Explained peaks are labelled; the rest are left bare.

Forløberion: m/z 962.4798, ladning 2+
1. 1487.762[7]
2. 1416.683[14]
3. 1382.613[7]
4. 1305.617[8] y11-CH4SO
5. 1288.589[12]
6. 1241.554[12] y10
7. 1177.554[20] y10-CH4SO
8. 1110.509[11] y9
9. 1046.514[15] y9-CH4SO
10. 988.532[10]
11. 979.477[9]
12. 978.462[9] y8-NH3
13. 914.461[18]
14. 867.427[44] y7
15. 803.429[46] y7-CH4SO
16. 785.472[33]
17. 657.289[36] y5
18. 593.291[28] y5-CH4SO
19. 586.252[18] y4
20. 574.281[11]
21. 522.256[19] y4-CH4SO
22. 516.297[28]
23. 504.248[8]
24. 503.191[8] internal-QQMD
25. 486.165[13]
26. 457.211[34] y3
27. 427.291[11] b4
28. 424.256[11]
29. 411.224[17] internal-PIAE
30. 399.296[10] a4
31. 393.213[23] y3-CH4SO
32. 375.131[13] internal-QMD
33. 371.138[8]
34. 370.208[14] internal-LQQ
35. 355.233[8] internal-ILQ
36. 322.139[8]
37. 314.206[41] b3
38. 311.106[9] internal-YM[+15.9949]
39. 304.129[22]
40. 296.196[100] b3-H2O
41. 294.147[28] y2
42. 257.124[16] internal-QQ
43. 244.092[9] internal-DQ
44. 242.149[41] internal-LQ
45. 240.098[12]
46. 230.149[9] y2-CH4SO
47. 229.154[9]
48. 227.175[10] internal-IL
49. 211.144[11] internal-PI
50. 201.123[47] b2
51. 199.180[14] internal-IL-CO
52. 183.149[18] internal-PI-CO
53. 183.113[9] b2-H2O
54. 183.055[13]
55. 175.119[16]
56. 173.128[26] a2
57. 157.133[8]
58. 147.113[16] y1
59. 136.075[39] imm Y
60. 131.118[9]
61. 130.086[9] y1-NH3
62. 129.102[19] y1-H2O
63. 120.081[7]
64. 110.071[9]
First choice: LSILQQMDQPIAEYM[+15.9949]K
Confidence in the match: confident, 99%
Elemental formula: C84H138N20O27S2 | Theoretical neutral mass: 1922.9482 Da | Mass error: -1.6 ppm | Intensity explained: 74% | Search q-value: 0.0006 | Neutral mass: 1922.945 Da | Order taken from the database: L1-S2, D8-Q9, P10-I11

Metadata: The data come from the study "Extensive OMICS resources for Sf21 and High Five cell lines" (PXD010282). Species in the dataset: Spodoptera frugiperda and Trichoplusia ni. Sample details: strain: Sf21; material: cells; extract: tryptic peptides, high pH reversed-phase prefractionated; method: MaxQuant Andromeda peak list, HCD FTMS. Digested with trypsin. Fragment m/z values are singly charged equivalents where a charge could be assigned, and as recorded otherwise.